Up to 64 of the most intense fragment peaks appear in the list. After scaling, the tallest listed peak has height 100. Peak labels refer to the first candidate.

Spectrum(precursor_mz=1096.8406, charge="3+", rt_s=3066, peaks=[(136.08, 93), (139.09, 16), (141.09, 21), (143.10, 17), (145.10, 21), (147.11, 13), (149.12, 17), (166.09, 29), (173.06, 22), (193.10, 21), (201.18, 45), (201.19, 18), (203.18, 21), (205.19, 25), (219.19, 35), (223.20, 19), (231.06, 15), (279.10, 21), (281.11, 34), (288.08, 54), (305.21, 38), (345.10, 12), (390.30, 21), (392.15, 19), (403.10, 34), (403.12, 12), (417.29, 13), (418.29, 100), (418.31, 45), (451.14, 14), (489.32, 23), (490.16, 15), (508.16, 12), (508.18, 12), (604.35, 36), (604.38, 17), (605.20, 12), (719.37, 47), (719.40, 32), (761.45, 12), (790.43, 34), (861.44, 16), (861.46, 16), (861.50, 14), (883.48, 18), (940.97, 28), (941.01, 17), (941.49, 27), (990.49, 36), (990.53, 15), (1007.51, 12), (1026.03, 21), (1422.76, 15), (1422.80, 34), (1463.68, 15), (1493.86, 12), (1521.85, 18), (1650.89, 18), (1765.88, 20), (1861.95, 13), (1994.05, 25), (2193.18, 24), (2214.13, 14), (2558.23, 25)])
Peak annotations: 136.08 is immonium Y, 166.09 is y(1), 173.06 is internal-DG, 231.06 is internal-DD, 279.10 is internal-YD, 281.11 is y(2), 288.08 is internal-DDG, 305.21 is whole tag, 345.10 is internal-DDGG, 390.30 is a(1), 403.10 is internal-DGDD, 418.29 is b(1), 489.32 is b(2), 604.35 is b(3), 719.37 is b(4), 761.45 is b(9)^2+, 790.43 is b(5), 861.46 is b(6), 883.48 is b(11)^2+, 940.97 is b(12)^2+, 990.49 is b(7), 1026.03 is b(14)^2+, 1422.80 is b(8), 1521.85 is b(9), 1650.89 is b(10), 1994.05 is b(13), 2214.13 is b(15), 2558.23 is b(19)
ID: (+304.21)-IADDAAEK(+304.21)VEDDLGYDDGGYDGDDF - 99%
Mods: an iTRAQ 8-plex tag on the N-terminus and an iTRAQ 8-plex tag on K8
Mass error: +8.3 ppm
Backbone bonds with an ion: 18 of 24
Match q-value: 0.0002
Neutral mass: 3287.500 Da
Order not shown by the fragments: D16-G19, Y20-D23

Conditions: Sample organism: Arachis hypogaea. Sample details: run type: fraction series; material: shell; extract: high-pH reversed-phase peptide fraction; itraq channels: mixed treatment conditions. Digest: trypsin. Instrument used: TripleTOF 5600.